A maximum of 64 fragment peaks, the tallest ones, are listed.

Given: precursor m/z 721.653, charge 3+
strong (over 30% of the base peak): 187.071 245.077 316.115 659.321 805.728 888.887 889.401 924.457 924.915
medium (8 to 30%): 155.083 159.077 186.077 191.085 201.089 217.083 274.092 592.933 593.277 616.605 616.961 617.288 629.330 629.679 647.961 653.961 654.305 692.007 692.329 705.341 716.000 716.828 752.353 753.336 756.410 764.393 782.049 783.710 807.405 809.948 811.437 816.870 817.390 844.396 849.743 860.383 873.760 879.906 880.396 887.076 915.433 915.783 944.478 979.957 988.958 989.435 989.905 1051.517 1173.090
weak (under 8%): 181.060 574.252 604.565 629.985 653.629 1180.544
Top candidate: ADEAGSEADHEGTHSTKRGHA
Conf.: highly likely, 90%
Alternative assignments: n/a
Mods: none; Theoretical neutral mass: 2161.9373 Da; Intensity explained: 35%; Bond coverage: 9 of 20; Source protein: Fibrinogen alpha chain (FGA, P02671)
What each peak is:
756.410 → y7
659.321 → y12²⁺
716.828 → y13²⁺
752.353 → y14²⁺
816.870 → y15²⁺
860.383 → y16²⁺
888.887 → y17²⁺
988.958 → y19²⁺
187.071 → b2
316.115 → b3
879.906 → y17-H2O²⁺
880.396 → y17-NH3²⁺
915.433 → y18-H2O²⁺
979.957 → y19-H2O²⁺
159.077 → a2

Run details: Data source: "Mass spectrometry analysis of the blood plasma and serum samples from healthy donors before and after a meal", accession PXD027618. In terms of species, the sample is from Homo sapiens. The sample: material: blood serum; clinical group: healthy; extract: endogenous peptides (below 10 kDa ultrafiltrate, C18 desalted). The peptides under study were measured in the absence of a protease digestion step. MS instrument: Q Exactive HF.